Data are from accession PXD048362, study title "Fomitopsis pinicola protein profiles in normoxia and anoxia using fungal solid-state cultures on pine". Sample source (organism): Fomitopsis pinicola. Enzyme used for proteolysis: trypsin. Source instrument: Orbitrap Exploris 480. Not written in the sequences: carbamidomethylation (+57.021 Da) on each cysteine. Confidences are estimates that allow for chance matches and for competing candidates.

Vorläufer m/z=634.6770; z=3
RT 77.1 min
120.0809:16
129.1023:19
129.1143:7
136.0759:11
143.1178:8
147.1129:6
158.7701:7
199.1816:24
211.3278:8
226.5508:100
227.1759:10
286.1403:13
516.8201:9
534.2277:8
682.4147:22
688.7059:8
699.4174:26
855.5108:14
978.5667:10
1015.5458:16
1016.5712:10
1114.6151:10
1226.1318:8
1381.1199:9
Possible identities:
- ILDGIFEVCGVPADKIR, 0.90
Precursor mass error: +0.6 ppm; Source protein: histidine--tRNA ligase (FOMPIDRAFT_1127716, S8DXN9); Protein positions: 231-247; Precursor neutral mass: 1901.009 Da; Residues the ladder does not order: D3-E7, G10-V11, P12-R17
Marked peaks:
699.42 → y6
199.18 → a2
120.08 → immonium F
1015.55 → y9
855.51 → y8
286.14 → int(LDG)
1114.62 → y10
227.18 → b2
129.11 → immonium R